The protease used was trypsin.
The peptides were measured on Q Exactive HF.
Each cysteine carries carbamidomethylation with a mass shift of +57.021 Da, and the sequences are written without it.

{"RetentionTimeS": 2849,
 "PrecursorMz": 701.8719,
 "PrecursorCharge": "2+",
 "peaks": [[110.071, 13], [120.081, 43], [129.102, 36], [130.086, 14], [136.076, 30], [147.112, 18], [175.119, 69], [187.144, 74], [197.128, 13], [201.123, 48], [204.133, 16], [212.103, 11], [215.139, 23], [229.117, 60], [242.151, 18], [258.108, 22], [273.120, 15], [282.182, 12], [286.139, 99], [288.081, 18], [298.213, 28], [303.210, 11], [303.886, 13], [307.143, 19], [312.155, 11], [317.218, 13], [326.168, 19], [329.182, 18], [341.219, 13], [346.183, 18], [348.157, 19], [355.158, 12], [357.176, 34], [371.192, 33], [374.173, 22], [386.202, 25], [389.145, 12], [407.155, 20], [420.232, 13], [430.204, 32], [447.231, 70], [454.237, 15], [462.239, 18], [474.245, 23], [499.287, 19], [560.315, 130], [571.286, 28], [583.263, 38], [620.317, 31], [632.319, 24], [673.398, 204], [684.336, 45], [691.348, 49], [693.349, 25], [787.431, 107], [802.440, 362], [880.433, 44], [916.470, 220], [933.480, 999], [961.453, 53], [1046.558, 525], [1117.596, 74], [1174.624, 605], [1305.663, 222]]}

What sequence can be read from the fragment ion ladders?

The neutral mass of the precursor (m/z 701.8719, 2+) is 1401.729 Da.

From the C-terminus, the y series, with water plus one proton (19.018) as its origin:
y1 175.119: +156.101 = R
y3 346.183: +171.064 = a gap that may be G + N (this step gives no order)
y4 447.231: +101.048 = T
y5 560.315: +113.084 = L/I
y6 673.398: +113.083 = L/I
y7 802.440: +129.042 = E
y8 933.480: +131.040 = M
y9 1046.558: +113.078 = L/I
y10 1117.596: +71.038 = A
y11 1174.624: +57.028 = G
Difference between MH+ and the last y ion: 228.11 = a gap that may be D + L/I, or E + V, or M + P (this step gives no order)

In the b series, reading runs from the N-terminus and begins at a proton (1.007):
b2 229.117: +228.110 = a gap that may be D + L/I, or E + V, or M + P (this step gives no order)
b3 286.139: +57.022 = G
b4 357.176: +71.037 = A

Together the steps give [228.110 Da]GALMELLT[171.064 Da]R, with each open stretch written as its mass. Each L may be isoleucine.

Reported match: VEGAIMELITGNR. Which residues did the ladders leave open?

VE weighs 228.111, for the gap of 228.110.
GN weighs 171.064, for the gap of 171.064.
Peptide mass: 1401.729 Da (calculated).

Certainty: firm
Annotated peaks:
- 175.12: y1
- 187.14: internal IT-CO
- 197.13: internal IT-H2O
- 201.12: a2
- 215.14: internal IT
- 229.12: b2
- 242.15: internal GAI
- 258.11: internal EGA
- 273.12: internal TGN
- 286.14: b3
- 329.18: a4
- 346.18: y3
- 357.18: b4
- 371.19: internal EGAI
- 374.17: internal IME
- 386.20: internal ITGN
- 430.20: y4-NH3
- 447.23: y4
- 560.32: y5
- 673.40: y6
- 802.44: y7
- 933.48: y8
- 1046.56: y9
- 1117.60: y10
- 1174.62: y11